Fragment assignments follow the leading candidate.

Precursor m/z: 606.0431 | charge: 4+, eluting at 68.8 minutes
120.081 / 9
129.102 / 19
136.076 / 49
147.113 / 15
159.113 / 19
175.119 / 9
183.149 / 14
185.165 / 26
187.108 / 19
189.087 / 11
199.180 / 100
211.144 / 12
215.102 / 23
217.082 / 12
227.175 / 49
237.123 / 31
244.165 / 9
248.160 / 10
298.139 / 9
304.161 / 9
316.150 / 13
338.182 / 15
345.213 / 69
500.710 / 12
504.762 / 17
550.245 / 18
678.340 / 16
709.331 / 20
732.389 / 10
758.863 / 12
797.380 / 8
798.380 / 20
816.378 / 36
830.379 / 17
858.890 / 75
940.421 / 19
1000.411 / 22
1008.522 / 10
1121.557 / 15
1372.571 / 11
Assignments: a2 at 199.180, y18^2 at 858.890, y3 at 345.213, b2 at 227.175, Imm-Y at 136.076, internal VD at 215.102, internal VD-28 at 187.108, y1-18 at 129.102, y19^2 at 940.421, y17^2 at 830.379, y14^2 at 678.340, y1 at 147.113, y12 at 1121.557, internal VDT at 316.150, internal DT at 217.082, internal DT-28 at 189.087, y2 at 248.160, y7 at 732.389, Imm-F at 120.081, internal VDT-18 at 298.139
Likeliest peptide: IIVDTYGGSC[+57.0215]PHGGGAFSGKDPTK
Reliability: 90%
Other possibilities: none found
Modified residues: carbamidomethylation on C10; Calculated mass: 2420.1431 Da; Precursor mass error: +0.1 ppm; Matched intensity: 63%; Bonds covered: 10 of 23; Measured neutral mass: 2420.143 Da

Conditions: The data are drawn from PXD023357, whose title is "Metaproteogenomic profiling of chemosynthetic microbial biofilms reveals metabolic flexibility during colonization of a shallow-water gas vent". Digestion protease: trypsin.